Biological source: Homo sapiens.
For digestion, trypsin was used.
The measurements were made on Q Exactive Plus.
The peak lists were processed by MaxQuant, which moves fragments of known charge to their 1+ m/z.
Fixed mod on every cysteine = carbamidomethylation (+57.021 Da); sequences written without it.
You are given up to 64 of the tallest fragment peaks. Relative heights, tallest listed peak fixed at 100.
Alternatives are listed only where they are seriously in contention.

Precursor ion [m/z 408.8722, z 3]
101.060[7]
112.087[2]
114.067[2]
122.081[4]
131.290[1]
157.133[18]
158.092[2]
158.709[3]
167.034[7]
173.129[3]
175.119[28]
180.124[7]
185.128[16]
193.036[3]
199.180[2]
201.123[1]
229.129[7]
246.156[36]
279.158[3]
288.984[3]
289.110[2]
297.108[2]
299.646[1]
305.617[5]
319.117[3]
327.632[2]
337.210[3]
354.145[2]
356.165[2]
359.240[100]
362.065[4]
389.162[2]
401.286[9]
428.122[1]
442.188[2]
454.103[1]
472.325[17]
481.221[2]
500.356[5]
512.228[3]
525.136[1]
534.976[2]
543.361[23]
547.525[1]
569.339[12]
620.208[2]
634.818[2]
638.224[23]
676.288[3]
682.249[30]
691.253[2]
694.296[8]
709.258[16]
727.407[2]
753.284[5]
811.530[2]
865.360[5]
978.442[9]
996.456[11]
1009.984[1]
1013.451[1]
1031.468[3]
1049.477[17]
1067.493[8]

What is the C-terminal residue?
Residue: arginine (R).

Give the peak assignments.
112.09 -> imm. R-NH3, 157.13 -> int(AL-CO), 158.09 -> y1-NH3, 175.12 -> y1, 180.12 -> y3 2+, 185.13 -> int(AL), 229.13 -> y2-NH3, 246.16 -> y2, 359.24 -> y3, 472.33 -> y4, 543.36 -> y5, 682.25 -> b6, 753.28 -> b7

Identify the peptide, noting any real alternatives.
M(+15.99)QTSAM(+15.99)ALLAR 0.98

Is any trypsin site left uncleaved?
No site was missed.

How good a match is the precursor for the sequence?
Calc. m/z 408.8740, error -4.5 ppm.

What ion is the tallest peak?
Peak m/z 359.240 -> y3: the last 3 residues (LAR), charge 1+.

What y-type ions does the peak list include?
y1, y2, y3, y4 and y5.